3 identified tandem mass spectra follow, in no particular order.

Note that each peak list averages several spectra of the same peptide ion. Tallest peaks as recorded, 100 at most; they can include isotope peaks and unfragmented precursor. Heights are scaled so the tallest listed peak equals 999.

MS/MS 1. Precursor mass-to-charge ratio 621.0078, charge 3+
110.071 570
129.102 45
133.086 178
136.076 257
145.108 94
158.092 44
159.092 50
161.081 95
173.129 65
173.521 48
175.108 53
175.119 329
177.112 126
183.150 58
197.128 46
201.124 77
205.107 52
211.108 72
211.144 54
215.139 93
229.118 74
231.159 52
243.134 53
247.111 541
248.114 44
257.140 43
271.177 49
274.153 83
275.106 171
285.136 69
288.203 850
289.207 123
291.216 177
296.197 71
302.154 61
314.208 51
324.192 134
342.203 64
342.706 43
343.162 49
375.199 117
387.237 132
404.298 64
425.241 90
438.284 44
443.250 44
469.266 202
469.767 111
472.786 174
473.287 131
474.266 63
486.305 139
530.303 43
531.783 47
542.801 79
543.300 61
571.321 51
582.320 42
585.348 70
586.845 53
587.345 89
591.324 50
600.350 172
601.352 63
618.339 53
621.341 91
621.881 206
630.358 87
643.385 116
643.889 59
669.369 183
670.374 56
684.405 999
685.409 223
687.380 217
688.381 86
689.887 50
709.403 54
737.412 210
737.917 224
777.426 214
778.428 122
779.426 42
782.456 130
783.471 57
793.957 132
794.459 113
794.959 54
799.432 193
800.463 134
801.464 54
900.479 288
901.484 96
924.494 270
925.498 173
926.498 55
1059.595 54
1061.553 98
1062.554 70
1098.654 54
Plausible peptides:
1. (itraq4)-EIVNSLHFFLNDIR 99%
Marked peaks: 110.071 imm H; 145.108 cleaved tag; 158.092 y1-17; 175.119 y1; 271.177 y2-17; 274.153 b1; 288.203 y2; 289.207 y2 M+1; 343.162 int. LND; 375.199 int. FLN; 387.237 b2; 469.266 b7^2; 469.767 b7^2 M+1; 486.305 b3; 542.801 b8^2; 543.300 b8^2 M+1; 600.350 b4; 601.352 b4 M+1; 630.358 y5; 669.369 b5-18; 670.374 b5-18 M+1; 687.380 b5; 688.381 b5 M+1; 777.426 y6; 778.428 y6 M+1; 779.426 y6 M+2; 782.456 b6-18; 783.471 b6-18 M+1; 800.463 b6; 801.464 b6 M+1; 924.494 y7; 925.498 y7 M+1; 926.498 y7 M+2; 1061.553 y8; 1062.554 y8 M+1

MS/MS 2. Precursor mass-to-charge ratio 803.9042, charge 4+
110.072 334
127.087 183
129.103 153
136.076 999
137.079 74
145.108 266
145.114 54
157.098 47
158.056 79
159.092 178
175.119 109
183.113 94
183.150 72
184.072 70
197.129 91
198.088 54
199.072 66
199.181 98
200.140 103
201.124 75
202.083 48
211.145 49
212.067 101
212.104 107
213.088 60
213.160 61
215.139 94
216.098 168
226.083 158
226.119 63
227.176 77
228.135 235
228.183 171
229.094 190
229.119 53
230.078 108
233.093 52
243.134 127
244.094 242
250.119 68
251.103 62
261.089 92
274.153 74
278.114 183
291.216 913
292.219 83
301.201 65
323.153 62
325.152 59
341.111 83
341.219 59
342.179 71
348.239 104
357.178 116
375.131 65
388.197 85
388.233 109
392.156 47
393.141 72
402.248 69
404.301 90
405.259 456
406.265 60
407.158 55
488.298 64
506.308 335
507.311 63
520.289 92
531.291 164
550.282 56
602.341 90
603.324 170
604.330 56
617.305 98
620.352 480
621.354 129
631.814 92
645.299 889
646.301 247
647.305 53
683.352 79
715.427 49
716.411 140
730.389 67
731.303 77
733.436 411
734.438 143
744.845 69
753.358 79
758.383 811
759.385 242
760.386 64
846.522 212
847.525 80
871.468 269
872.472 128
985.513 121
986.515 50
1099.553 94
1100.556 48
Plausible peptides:
1. (itraq4)-ENQEIINNYNELENDYNLLLNTNK(itraq4) 99%
Marked peaks: 136.076 imm Y; 137.079 imm Y M+1; 145.108 cleaved tag; 198.088 int. NT-18; 199.181 int. II-28; 200.140 int. IN-28; 202.083 int. ND-28; 215.139 int. EI-28; 216.098 int. NT; 226.083 int. NE-18; 227.176 int. II; 228.135 int. IN; 229.094 int. NN; 230.078 int. ND; 243.134 int. EI; 244.094 int. NE; 250.119 int. NY-28; 274.153 b1; 278.114 int. NY; 291.216 y1; 292.219 y1 M+1; 341.219 int. IIN; 342.179 int. INN; 357.178 int. NEL; 388.197 b2; 388.233 y2-17; 392.156 int. NNY; 393.141 int. NDY; 405.259 y2; 406.265 y2 M+1; 407.158 int. YNE; 488.298 y3-18; 506.308 y3; 507.311 y3 M+1; 602.341 y4-18; 603.324 y4-17; 604.330 y4-17 M+1; 617.305 a4; 620.352 y4; 621.354 y4 M+1; 645.299 b4; 646.301 b4 M+1; 647.305 b4 M+2; 715.427 y5-18; 716.411 y5-17; 730.389 a5; 733.436 y5; 734.438 y5 M+1; 758.383 b5; 759.385 b5 M+1; 760.386 b5 M+2; 846.522 y6; 847.525 y6 M+1; 871.468 b6; 872.472 b6 M+1; 985.513 b7; 986.515 b7 M+1; 1099.553 b8; 1100.556 b8 M+1

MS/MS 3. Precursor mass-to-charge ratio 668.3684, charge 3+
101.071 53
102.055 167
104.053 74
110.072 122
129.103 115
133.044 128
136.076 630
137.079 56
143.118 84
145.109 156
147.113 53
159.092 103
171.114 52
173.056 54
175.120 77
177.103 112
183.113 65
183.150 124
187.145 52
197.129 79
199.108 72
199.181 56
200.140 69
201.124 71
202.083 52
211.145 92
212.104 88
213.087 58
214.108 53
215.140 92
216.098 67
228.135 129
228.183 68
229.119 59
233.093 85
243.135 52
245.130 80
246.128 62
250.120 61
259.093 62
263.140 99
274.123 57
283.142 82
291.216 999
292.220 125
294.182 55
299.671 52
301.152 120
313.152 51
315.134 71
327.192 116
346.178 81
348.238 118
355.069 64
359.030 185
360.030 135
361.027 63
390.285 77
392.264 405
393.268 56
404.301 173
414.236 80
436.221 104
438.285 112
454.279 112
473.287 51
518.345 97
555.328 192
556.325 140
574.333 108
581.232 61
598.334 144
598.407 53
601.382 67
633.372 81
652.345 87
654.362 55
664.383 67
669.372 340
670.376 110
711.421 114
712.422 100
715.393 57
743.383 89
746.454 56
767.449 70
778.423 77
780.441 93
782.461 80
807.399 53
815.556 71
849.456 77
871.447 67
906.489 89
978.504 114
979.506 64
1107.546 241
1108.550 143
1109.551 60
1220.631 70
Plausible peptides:
1. (itraq4)-ENPLIC(cam)ILC(cam)LDNLK(itraq4) 99%
Marked peaks: 102.055 imm E; 133.044 imm C(cam); 145.109 cleaved tag; 291.216 y1; 292.220 y1 M+1; 404.301 y2; 518.345 y3; 598.334 b4; 633.372 y4; 711.421 b5; 712.422 b5 M+1; 746.454 y5; 871.447 b6; 906.489 y6

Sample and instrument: Taxon: Plasmodium falciparum. Fragmentation technique: HCD.